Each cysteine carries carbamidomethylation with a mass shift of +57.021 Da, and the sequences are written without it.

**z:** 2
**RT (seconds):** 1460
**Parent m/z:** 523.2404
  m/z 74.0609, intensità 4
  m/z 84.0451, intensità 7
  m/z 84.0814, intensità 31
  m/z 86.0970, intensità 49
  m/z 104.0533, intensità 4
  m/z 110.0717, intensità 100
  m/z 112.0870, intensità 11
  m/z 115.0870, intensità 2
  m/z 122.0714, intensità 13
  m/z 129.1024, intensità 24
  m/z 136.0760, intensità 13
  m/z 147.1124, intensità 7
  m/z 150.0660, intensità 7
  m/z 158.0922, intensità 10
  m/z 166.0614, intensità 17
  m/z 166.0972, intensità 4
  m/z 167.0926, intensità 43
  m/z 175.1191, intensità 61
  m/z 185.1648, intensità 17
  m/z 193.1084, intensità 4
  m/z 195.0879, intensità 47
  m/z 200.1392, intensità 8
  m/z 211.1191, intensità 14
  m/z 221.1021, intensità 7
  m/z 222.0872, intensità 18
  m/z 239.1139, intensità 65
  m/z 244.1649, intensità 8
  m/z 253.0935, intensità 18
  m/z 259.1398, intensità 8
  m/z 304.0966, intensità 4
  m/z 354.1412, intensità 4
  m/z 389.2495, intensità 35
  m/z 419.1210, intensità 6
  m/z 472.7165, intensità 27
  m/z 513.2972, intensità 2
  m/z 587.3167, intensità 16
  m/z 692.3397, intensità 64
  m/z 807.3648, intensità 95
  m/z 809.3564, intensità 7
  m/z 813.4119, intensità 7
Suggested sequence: THDGMDLTR
Match confidence: confident
Modifications: none
Formula: C41H68N14O16S
Calculated monoisotopic mass: 1044.4658 Da
Precursor error: +0.4 ppm
Explained intensity: 66%
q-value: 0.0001
Protein's organism: Arabidopsis thaliana
Stretches of unproven order: G4-D6, L7-T8
Fragment matches: y1 at 175.1191 | y3 at 389.2495 | y6 at 692.3397 | y7 at 807.3648 | y8 2+ at 472.7165 | b2 at 239.1139 | b3 at 354.1412 | y1-NH3 at 158.0922 | y2-NH3 at 259.1398 | b2-H2O at 221.1021 | a1 at 74.0609 | a2 at 211.1191 | internal-HD at 253.0935 | internal-DGM at 304.0966 | internal-DGMD at 419.1210 | immonium L/I at 86.0970 | immonium M at 104.0533 | immonium H at 110.0717 | immonium R-NH3 at 112.0870

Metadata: The sample material stems from Arabidopsis thaliana. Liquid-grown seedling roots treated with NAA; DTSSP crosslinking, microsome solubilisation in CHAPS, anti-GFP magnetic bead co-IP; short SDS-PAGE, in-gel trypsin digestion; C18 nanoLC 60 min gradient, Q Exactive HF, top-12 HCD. Recorded for this sample: strain: Col-0; material: roots; treatment: naphthyl acetic acid; dose: 5 µM; time: 3 days after treatment (17 days growth); medium: 0.3x Murashige and Skoog, 1% sucrose, liquid; extract: anti-GFP co-immunoprecipitation of crosslinked microsomes. Enzymatic digestion was performed using trypsin.